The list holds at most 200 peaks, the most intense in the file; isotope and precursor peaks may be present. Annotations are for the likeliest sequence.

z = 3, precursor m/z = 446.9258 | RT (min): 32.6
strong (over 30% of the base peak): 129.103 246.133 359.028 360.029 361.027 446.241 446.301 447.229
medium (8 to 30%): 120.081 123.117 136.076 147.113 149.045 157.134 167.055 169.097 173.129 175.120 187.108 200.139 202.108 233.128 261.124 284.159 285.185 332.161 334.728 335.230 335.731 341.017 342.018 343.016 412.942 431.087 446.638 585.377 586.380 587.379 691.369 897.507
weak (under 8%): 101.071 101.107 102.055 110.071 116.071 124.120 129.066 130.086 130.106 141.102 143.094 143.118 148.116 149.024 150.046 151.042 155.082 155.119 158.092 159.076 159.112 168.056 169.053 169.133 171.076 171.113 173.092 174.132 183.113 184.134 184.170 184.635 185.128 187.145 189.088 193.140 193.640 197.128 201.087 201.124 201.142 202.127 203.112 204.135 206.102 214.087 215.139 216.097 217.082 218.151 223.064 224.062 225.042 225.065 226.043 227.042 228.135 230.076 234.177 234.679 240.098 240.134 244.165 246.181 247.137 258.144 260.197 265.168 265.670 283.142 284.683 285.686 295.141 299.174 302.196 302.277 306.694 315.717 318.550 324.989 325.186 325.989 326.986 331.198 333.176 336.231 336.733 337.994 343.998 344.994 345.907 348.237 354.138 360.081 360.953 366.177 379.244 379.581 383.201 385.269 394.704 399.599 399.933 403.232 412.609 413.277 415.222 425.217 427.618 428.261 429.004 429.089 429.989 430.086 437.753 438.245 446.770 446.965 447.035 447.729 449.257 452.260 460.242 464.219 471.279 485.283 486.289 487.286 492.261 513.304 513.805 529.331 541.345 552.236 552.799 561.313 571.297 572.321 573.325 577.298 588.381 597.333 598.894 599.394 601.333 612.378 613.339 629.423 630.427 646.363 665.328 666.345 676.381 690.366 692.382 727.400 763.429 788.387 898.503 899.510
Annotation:
147.113 → y1
244.165 → y2
331.198 → y3
460.242 → y4
573.325 → y5
897.507 → y8
449.257 → y8²⁺
513.304 → y9²⁺
613.339 → y11²⁺
185.128 → b2
129.103 → y1-H2O
130.086 → y1-NH3
157.134 → a2
101.071 → Q immonium
101.107 → K immonium
102.055 → E immonium
130.106 → y1-H2O isotope
148.116 → y1 isotope
513.805 → y9²⁺ isotope
898.503 → y8 isotope
899.510 → y8 2nd isotope
Peptide call: LAEKPVQIESPK, high
Theoretical neutral mass: 1337.7555 Da; Intensity explained: 10%; Source protein: Cytochrome f (petA, D1J7B1); Position in protein: 57-68; Measured neutral mass: 1337.756 Da; Cleavage: one end was not made by the enzyme

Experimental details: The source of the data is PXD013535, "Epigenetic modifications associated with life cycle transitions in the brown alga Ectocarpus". Derived from Ectocarpus siliculosus. Experimental condition: strain: Ec32; material: histones from isolated nuclei; extract: acid-extracted histones, SDS-PAGE gel band, protease digest. Digestion of the proteins employed trypsin. Note that the data were acquired on Q Exactive HF-X with HCD fragmentation.